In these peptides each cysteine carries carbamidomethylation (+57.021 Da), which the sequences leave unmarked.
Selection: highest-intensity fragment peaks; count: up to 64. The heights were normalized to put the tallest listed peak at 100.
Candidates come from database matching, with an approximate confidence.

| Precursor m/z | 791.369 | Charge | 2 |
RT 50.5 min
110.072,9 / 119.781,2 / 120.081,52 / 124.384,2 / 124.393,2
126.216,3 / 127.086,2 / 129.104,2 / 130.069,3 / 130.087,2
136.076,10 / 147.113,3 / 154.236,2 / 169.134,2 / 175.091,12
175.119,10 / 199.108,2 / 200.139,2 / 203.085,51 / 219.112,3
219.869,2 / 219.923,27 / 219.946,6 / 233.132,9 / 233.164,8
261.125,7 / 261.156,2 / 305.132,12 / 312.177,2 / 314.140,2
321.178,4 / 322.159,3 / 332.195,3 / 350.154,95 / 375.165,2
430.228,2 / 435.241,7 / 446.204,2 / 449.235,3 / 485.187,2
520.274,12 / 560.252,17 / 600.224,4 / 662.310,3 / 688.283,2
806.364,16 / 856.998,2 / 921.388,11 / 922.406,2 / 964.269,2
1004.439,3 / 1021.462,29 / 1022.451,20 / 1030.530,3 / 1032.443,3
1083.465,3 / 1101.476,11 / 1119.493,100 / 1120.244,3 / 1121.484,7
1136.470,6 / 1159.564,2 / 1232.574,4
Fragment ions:
y(1) +K: 147.113
y(3) +SS: 321.178
y(4) +Q: 449.235
y(5) +A: 520.274
y(8) +GND: 806.364
y(9) +D: 921.388
y(11) +PT: 1119.493
y(11)++: 560.252
y(12) +L: 1232.574
b(2) +MA: 203.085
b(3) +F: 350.154
y(1)-H2O: 129.104
y(1)-NH3: 130.087
y(10)-H2O: 1004.439
y(11)-H2O: 1101.476
a(2): 175.091
a(3): 322.159
int PT: 199.108
int AF: 219.112
int AFL: 332.195
int PTDGND: 600.224
imm F: 120.081
Top candidate: MAFLPTDGNDAQSSK
Conf.: confident
Competing matches: none
Mods: none | Theoretical neutral mass: 1580.7141 Da | Bond coverage: 9 of 14 | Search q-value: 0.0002 | Protein: 26S proteasome non-ATPase regulatory subunit 8 (Rpn12, Q9V436) | Observed mass: 1580.723 Da

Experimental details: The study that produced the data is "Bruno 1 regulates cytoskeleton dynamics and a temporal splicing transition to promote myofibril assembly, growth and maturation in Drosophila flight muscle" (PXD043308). Species sampled: Drosophila melanogaster. Sample conditions: material: flight muscle. Cleavage enzyme: trypsin. Mass spectrometer Q Exactive HF, fragmentation HCD.